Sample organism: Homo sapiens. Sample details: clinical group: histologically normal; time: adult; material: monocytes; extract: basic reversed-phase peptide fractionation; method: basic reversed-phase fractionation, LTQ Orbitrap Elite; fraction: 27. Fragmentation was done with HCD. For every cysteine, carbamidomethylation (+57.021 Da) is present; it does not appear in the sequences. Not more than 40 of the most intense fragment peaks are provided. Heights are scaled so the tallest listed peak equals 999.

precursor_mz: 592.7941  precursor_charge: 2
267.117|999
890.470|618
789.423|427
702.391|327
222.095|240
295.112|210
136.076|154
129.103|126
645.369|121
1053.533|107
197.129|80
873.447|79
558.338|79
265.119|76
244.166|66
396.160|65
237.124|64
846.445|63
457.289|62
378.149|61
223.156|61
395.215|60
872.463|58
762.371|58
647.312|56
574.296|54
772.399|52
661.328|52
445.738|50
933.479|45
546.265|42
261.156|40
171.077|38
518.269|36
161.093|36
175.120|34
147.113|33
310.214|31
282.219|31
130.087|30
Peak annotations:
147.113 → y1+
244.166 → y2+
457.289 → y4+
558.338 → y5+
645.369 → y6+
702.391 → y7+
789.423 → y8+
395.215 → y8++
890.470 → y9+
445.738 → y9++
1053.533 → y10+
295.112 → b2+
396.160 → b3+
129.103 → y1-H2O+
130.087 → y1-NH3+
772.399 → y8-NH3+
872.463 → y9-H2O+
873.447 → y9-NH3+
518.269 → y10-H2O++
378.149 → b3-H2O+
267.117 → a2+
237.124 → YT-CO internal
265.119 → YT internal
136.076 → imm. Y
First choice: MYTSGSTGRPK (90%)
Chemical formula: C49H81N15O17S
Calculated monoisotopic mass: 1183.5656 Da
Protein match: Long-chain-fatty-acid--CoA ligase 4 (ACSL4, O60488)
Residues the ladder does not order: G8-R9